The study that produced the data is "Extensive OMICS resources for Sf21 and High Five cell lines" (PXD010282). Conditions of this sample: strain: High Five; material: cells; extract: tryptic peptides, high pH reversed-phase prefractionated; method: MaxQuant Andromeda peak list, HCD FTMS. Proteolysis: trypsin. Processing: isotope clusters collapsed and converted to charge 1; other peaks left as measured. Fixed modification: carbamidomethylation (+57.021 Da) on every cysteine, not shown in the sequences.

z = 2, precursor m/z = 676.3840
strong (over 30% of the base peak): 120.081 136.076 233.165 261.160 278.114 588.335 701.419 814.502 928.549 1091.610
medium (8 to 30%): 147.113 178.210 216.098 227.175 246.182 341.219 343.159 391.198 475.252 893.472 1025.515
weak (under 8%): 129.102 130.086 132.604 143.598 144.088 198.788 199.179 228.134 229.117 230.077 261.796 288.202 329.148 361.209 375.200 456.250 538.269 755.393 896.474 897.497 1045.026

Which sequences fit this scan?
FLYNIIINDVK - 99%

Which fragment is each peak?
{"y1+": 147.11, "y2+": 246.18, "y3+": 361.21, "y4+": 475.25, "y5+": 588.34, "y6+": 701.42, "y7+": 814.50, "y8+": 928.55, "y9+": 1091.61, "b2+": 261.16, "b4+": 538.27, "y1-H2O+": 129.10, "y1-NH3+": 130.09, "a2+": 233.17, "internal II-CO": 199.18, "internal II": 227.18, "internal NI": 228.13, "internal ND": 230.08, "internal YN": 278.11, "internal NDV": 329.15, "internal NII": 341.22, "internal IND": 343.16, "internal LYN": 391.20, "F immonium": 120.08, "Y immonium": 136.08}

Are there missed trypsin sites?
None were missed.

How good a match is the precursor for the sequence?
Against the calculated m/z of 676.3846, the error is -1.0 ppm.